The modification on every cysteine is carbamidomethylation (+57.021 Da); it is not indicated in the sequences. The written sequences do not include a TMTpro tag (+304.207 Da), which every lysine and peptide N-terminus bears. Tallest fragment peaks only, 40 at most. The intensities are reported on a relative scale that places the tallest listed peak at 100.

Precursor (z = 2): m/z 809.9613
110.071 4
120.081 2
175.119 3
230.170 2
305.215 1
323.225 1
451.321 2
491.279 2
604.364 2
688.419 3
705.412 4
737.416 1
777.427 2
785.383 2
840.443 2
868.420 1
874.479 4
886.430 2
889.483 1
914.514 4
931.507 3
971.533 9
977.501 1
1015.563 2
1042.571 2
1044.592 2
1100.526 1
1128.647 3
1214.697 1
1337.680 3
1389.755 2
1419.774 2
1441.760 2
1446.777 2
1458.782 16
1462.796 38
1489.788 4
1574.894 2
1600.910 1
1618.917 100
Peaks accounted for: 1618.917: parent, 705.412: b4, 914.514: y8, 931.507: b6, 688.419: y6, 175.119: y1, 1128.647: y10, 491.279: b2, 1015.563: y9, 604.364: b3, 1044.592: b7, 1214.697: b9, 305.215: whole tag
Candidates, best first:
- GEITPELLGVMR	strong, 90%
PTMs: only the fixed ones
Share of listed intensity explained: 54%
Backbone bonds with an ion: 7 of 11
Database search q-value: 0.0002
Protein: Guanine nucleotide-binding protein G(z) subunit alpha (Gnaz, P19627)
Protein's organism: Rattus norvegicus
Order not fixed by the main ion series: G1-E2, P5-E6, L8-G9, V10-M11

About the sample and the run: Organism: Rattus norvegicus. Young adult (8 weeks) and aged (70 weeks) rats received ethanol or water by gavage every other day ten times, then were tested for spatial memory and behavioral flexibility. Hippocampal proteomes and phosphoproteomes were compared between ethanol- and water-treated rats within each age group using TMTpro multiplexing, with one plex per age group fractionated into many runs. Sample details: material: hippocampus; time: young adult (8 weeks old at start); tmt mix: ethanol gavage and water gavage rats; fraction: 2. Digested with trypsin. MS used: Q Exactive HF.